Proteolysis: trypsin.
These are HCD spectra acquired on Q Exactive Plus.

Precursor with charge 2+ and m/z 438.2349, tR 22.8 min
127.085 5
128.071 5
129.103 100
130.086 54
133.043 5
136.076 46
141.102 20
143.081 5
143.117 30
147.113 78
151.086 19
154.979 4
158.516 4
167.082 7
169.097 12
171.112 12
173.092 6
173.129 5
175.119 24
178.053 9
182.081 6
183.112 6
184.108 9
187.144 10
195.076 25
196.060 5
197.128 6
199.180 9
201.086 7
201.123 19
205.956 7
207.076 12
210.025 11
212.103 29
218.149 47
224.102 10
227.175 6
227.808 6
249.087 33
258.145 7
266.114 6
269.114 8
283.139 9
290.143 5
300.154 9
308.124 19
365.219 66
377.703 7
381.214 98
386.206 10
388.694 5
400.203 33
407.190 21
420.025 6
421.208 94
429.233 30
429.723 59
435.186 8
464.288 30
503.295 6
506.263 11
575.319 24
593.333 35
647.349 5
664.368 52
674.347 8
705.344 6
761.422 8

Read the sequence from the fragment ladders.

Neutral mass 874.455 Da (precursor m/z 438.2349, 2+).

y fragments, read from the C-terminus, starting with one water and one proton (19.018):
y1 147.113: +128.095 = K
y2 218.149: +71.036 = A
y3 365.219: +147.070 = F
y4 464.288: +99.069 = V
y5 593.333: +129.045 = E
y6 664.368: +71.035 = A
y7 761.422: +97.054 = P
What is left from the last y ion to MH+: 114.04 = N

b ladder as read from the N-terminus, with a proton (1.007) as the base:
b2 212.103: +211.096 = a gap consistent with N + P
b3 283.139: +71.036 = A

The peptide NPAEVFAK is the match, with a theoretical mass of 874.455 Da.

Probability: 0.99
Fragment ions: y1-18 = 129.10; y1-17 = 130.09; int PA-28 = 141.10; y1 = 147.11; int PA = 169.10; int AE-28 = 173.09; a2 = 184.11; b2-17 = 195.08; int AE = 201.09; y2-17 = 201.12; b2 = 212.10; y2 = 218.15; b3-17 = 266.11; b3 = 283.14; int AEV = 300.15; y3 = 365.22; y7^2 = 381.21; precursor-18^2 = 429.23; precursor-17^2 = 429.72; y4 = 464.29; y5-18 = 575.32; y5 = 593.33; y6 = 664.37; y7 = 761.42